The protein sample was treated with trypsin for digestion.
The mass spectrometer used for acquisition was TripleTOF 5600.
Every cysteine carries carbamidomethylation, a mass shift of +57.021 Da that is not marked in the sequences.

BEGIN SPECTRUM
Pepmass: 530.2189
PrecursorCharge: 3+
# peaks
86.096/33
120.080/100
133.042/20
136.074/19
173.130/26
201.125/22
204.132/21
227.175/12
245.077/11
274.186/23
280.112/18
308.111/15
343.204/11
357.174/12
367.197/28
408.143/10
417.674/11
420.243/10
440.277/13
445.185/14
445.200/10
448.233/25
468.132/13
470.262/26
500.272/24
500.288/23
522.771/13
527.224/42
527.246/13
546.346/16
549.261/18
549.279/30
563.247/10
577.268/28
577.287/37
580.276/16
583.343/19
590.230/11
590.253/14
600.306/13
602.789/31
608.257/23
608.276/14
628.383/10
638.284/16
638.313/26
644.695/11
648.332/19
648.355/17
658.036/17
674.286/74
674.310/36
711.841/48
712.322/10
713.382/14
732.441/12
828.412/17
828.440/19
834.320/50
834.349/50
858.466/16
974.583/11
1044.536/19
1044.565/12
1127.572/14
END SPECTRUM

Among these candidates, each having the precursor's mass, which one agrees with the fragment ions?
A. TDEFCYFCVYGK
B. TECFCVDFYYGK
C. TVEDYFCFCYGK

Which one? C, TVEDYFCFCYGK.

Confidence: very high, 99%
Identified fragments:
- y2+, 204.132
- y3+, 367.197
- y4+, 527.224
- y5+, 674.286
- y6+, 834.320
- y6++, 417.674
- b2+, 201.125
- b4+, 445.200
- b5+, 608.257
- b5-H2O+, 590.253
- a2+, 173.130
- Imm-F, 120.080
- Imm-C(cam), 133.042
- Imm-Y, 136.074